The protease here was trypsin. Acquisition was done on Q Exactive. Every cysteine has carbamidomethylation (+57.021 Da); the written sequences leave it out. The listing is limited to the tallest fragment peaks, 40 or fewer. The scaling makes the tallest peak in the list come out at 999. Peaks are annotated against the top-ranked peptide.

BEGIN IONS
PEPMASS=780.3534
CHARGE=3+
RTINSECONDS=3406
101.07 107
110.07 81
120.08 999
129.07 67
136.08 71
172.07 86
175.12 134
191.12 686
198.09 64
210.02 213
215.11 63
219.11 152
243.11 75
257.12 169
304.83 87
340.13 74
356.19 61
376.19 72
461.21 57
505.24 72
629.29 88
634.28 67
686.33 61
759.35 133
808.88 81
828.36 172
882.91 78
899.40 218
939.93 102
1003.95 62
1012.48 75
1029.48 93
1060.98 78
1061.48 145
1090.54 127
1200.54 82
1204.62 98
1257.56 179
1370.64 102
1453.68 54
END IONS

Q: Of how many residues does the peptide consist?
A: Its length is 24 residues.

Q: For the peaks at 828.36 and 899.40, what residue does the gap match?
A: The spacing of 71.04 matches alanine (A), whose residue mass is 71.04.

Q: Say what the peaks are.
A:
mz,ion
101.07,int. GA-CO
110.07,immonium H
120.08,immonium F
129.07,int. GA
172.07,int. GGG
175.12,y1
191.12,a2
215.11,y2-NH3
219.11,b2
243.11,int. GGGA
376.19,y4
461.21,b6
505.24,y5
629.29,y13++
634.28,y6
759.35,y15++
808.88,y16++
828.36,y8
899.40,y9
939.93,y18++
1003.95,y20++
1012.48,y10
1060.98,y22++
1061.48,y22++ isotope
1200.54,y12
1257.56,y13
1370.64,y14
1453.68,y15-CH4SO

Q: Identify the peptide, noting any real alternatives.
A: AFGGGADFVM(ox)LGGMLAGHEESGGR (99%)